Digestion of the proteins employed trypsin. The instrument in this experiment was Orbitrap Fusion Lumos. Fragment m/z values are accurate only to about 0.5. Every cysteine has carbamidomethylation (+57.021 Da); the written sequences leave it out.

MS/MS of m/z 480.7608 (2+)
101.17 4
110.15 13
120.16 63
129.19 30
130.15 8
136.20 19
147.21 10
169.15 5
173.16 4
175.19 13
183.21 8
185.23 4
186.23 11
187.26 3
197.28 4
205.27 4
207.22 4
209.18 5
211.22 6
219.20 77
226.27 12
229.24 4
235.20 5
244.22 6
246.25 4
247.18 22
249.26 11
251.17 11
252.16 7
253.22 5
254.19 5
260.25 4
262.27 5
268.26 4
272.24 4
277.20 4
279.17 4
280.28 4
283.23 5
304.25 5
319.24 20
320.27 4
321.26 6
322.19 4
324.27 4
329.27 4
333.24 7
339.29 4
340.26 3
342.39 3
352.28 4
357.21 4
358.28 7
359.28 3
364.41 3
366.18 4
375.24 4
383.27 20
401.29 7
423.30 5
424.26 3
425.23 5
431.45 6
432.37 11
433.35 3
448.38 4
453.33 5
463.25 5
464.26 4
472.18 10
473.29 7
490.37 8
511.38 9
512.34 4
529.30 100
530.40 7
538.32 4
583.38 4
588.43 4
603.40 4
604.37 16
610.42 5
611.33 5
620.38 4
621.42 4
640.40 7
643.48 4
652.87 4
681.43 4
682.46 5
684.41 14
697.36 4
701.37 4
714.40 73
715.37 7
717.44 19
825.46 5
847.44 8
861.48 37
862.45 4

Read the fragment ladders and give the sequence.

The precursor's neutral mass is 959.507 Da, given m/z 480.7608 and charge 2+.

y series, C-terminal residue first, counted from water plus a proton (19.018):
y1 147.21: +128.19 = K/Q
y2 262.27: +115.06 = D
y3 319.24: +56.97 = G
y4 432.37: +113.13 = L/I
y5 529.30: +96.93 = P
y7 714.40: +185.10 = a gap that could be A + N, or G + K/Q
y8 861.48: +147.08 = F
Taking the last y ion from MH+ leaves 99.03 = V

We read the b series from the N-terminus, starting from a proton (1.007):
b2 247.18: +246.17 = a gap that could be D + M, or F + V, or M(+15.99) + V
b3 304.25: +57.07 = G

From b 304.25, y 529.30 and the neutral mass: 127.97 = K/Q

Match: VFGQPLGDK, calculated mass 959.508 Da. The masses do not tell L from I or K from Q, so that choice is not read from the ladders.

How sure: near certain
Peaks accounted for:
- F immonium, 120.16
- y1-H2O, 129.19
- y1, 147.21
- a2, 219.20
- b2-H2O, 229.24
- b2, 247.18
- y2, 262.27
- b3, 304.25
- y3, 319.24
- y4, 432.37
- y4+i, 433.35
- b5-H2O or y5-H2O, 511.38
- y5, 529.30
- y5+i, 530.40
- y6-NH3, 640.40
- b7-H2O, 681.43
- b7-NH3, 682.46
- y7-NH3, 697.36
- y7, 714.40
- y7+i, 715.37
- y8, 861.48
- y8+i, 862.45